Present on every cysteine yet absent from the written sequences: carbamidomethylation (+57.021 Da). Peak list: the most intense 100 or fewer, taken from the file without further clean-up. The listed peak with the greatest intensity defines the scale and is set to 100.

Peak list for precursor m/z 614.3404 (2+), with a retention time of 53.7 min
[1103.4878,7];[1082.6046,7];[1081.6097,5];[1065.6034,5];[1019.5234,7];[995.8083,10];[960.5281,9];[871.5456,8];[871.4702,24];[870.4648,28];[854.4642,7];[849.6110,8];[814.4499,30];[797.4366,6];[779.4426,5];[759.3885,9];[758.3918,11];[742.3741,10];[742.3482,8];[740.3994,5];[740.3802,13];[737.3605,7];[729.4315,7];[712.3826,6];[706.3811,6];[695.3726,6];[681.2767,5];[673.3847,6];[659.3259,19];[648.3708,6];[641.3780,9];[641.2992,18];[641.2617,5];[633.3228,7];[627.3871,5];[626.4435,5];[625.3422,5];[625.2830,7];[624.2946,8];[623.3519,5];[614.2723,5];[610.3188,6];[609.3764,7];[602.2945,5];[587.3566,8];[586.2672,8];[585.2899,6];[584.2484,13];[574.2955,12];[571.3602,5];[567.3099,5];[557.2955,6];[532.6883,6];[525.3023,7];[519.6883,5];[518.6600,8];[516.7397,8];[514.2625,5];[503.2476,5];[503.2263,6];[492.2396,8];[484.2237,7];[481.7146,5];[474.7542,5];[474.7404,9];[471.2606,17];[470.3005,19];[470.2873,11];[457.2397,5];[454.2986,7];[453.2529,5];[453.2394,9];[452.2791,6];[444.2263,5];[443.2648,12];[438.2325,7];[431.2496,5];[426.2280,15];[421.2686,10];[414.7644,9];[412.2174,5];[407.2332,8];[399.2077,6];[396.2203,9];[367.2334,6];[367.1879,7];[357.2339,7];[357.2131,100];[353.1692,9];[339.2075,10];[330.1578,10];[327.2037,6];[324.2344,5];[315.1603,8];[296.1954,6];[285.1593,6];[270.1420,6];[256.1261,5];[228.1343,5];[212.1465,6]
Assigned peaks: 315.1603 -> b3; 327.2037 -> int NLV; 357.2131 -> y3; 367.2334 -> int GVLP; 396.2203 -> b4-H2O; 443.2648 -> a5; 453.2394 -> b5-H2O; 470.3005 -> y4; 471.2606 -> b5; 602.2945 -> b6; 641.2992 -> b7-H2O; 659.3259 -> b7; 740.3802 -> b8-H2O; 740.3994 -> y7-NH3; 758.3918 -> b8; 759.3885 -> b8 13C; 797.4366 -> y8-NH3; 814.4499 -> y8; 1081.6097 -> b11
Candidate: SNLVGMGVLPLQ
Reliability: 99%
Explained intensity: 34%
Bonds covered: 8 of 11
Observed mass: 1226.666 Da

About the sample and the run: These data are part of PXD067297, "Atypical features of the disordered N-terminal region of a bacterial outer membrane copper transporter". The sample originates from Caulobacter vibrioides NA1000. Sample details: strain: NA1000; medium: PYE. Proteolytic enzyme: trypsin. The mass spectrometer was timsTOF Pro.